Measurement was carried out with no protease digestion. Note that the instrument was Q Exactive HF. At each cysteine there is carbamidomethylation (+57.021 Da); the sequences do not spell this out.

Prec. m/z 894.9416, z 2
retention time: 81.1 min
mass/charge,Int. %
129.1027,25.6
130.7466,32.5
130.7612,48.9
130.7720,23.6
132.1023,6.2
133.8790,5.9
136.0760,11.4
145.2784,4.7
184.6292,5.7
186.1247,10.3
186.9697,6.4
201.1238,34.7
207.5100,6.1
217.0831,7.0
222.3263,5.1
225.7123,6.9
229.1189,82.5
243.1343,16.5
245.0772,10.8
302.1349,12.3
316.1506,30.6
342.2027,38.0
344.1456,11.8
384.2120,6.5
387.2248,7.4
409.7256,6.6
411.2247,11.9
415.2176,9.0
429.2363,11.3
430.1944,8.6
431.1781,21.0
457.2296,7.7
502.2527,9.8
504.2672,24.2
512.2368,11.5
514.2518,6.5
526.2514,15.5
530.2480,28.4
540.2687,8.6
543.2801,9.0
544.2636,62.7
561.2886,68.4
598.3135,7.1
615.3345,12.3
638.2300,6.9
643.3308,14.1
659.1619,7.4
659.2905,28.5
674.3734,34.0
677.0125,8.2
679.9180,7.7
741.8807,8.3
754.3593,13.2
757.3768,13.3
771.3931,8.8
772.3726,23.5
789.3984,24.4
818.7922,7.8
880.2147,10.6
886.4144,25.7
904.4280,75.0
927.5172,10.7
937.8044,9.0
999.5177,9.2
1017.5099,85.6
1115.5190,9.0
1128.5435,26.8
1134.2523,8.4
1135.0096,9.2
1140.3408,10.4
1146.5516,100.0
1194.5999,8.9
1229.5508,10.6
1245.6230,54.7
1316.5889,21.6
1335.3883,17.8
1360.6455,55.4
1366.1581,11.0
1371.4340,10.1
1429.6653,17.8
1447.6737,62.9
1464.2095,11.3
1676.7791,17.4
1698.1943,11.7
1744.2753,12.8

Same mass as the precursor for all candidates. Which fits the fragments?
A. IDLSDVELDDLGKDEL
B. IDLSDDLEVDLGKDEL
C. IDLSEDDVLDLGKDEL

Answer: A
Number of matched b and y ions: 18 for A, 16 for B and 11 for C.

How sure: 99%
Assigned peaks:
y(10)	1146.5516
y(9)	1017.5099
b(2)	229.1189
y(8)	904.4280
y(5)	561.2886
y(13)	1447.6737
b(5)	544.2636
y(12)	1360.6455
y(11)	1245.6230
b(3)	342.2027
a(2)	201.1238
y(6)	674.3734
internal DLS	316.1506
y(10)-H2O	1128.5435
y(7)	789.3984
y(4)	504.2672
b(7)	772.3726
internal DLSD	431.1781
y(13)-H2O	1429.6653
y(2)-H2O	243.1343
b(5)-H2O	526.2514
b(6)	643.3308
b(7)-H2O	754.3593
internal SDV	302.1349
a(6)	615.3345
b(4)-H2O	411.2247
internal DVE	344.1456
b(4)	429.2363
internal DE	245.0772
internal GK	186.1247
internal LSDV	415.2176
b(10)	1115.5190
y(5)-H2O	543.2801
y(7)-H2O	771.3931
internal GKDE	430.1944
internal DVEL	457.2296
internal DE-CO	217.0831
y(1)	132.1023